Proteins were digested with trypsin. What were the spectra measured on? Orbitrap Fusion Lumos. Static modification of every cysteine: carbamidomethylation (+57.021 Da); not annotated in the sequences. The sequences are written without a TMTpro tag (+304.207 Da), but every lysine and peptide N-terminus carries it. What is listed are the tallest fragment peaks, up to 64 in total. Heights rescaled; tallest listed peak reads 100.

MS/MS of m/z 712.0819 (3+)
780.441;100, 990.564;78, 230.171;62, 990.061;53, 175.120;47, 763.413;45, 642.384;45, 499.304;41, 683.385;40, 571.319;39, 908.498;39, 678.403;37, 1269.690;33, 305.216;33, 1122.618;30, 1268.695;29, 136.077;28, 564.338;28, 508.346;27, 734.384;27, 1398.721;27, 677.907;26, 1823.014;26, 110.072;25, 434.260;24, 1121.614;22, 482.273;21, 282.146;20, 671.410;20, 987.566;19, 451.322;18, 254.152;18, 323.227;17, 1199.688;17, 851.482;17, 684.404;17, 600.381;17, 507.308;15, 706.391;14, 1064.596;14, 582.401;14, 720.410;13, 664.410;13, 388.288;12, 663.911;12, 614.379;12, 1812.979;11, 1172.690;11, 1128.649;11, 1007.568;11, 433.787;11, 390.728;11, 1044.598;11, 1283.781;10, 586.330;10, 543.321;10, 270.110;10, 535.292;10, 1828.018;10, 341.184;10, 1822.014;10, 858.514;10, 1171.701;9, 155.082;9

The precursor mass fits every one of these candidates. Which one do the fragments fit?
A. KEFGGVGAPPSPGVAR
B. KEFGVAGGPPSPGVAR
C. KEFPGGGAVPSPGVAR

A
b and y ions matched: 18 for A, 12 for B and 8 for C.

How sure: 98%
Ions assigned: y8 at 780.441 | y1 at 175.120 | y8-NH3 at 763.413 | b7²⁺ at 642.384 | y5 at 499.304 | y7 at 683.385 | y10 at 908.498 | b8²⁺+i at 678.403 | y14+i at 1269.690 | tag ion at 305.216 | y13+i at 1122.618 | y14 at 1268.695 | b5²⁺ at 564.338 | b8²⁺ at 677.907 | y13 at 1121.614 | y5-NH3 at 482.273 | PPS internal at 282.146 | PGV internal at 254.152 | y9 at 851.482 | b3²⁺ at 507.308 | prec-NH3³⁺ at 706.391 | y12 at 1064.596 | y11 at 1007.568 | b2²⁺ at 433.787 | y8²⁺ at 390.728 | b7 at 1283.781 | y6 at 586.330 | PPSPGV internal at 535.292 | SPGV internal at 341.184